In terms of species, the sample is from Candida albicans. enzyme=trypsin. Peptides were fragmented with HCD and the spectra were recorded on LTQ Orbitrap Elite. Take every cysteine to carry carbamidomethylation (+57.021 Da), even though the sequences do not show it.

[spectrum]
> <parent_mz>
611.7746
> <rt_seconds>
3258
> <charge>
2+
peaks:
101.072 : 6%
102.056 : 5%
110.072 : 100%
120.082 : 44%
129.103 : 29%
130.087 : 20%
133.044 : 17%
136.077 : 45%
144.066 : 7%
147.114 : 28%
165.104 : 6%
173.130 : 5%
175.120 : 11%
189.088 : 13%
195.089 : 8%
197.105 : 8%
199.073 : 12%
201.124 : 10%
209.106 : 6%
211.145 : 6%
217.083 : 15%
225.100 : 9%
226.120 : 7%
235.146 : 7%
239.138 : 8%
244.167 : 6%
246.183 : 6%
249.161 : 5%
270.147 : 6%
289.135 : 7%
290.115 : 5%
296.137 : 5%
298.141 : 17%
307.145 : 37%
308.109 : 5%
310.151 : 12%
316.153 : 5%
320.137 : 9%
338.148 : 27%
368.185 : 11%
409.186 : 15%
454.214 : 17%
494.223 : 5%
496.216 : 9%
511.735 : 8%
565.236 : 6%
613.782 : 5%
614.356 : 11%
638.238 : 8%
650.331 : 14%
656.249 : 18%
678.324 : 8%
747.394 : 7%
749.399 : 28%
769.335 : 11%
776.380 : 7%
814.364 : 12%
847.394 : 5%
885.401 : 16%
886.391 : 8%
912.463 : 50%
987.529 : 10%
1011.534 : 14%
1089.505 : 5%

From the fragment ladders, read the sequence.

The precursor, m/z 611.7746 with charge state 2+, has neutral mass 1221.535 Da.

With water plus a proton (19.018) as the starting point, the y ladder from the C-terminus reads:
y1 147.114: +128.096 = K
y2 307.145: +160.031 = C(+57.02)
y3 454.214: +147.069 = F
y 814.364: +360.150 = a gap, not read here
y 885.401: +71.037 = A
End of the y ladder to MH+: 337.14 = a gap, not read here

b series, N-terminal end first, starting from the mass of a proton (1.007):
b 338.148: +337.141 = a gap, not read here
b 409.186: +71.038 = A
b 496.216: +87.030 = S
b 656.249: +160.033 = C(+57.02)
b 769.335: +113.086 = L/I
Whole peptide (MH+, less water) minus the last b ion: 435.20 = a gap, not read here

From these steps alone: [gap 337.141]ASCLFCK. Read L as L or I.

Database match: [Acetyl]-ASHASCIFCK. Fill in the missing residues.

- [Acetyl]-ASH: calculated 337.139, observed 337.141
Its calculated mass is 1221.527 Da, and the precursor gives 1221.535.

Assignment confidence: 0.99
Fragment assignments: {"110.072": "Imm-H", "120.082": "Imm-F", "129.103": "y1-H2O", "130.087": "y1-NH3", "133.044": "Imm-C(cam)", "147.114": "y1", "197.105": "int(SH-CO)", "209.106": "int(HA)", "225.100": "int(SH)", "289.135": "y2-H2O", "290.115": "y2-NH3", "296.137": "int(SHA)", "307.145": "y2", "308.109": "int(FC)", "310.151": "a3", "320.137": "b3-H2O", "338.148": "b3", "409.186": "b4", "454.214": "y3", "496.216": "b5", "511.735": "y8(2+)", "638.238": "b6-H2O", "656.249": "b6", "769.335": "b7", "814.364": "y6", "885.401": "y7"}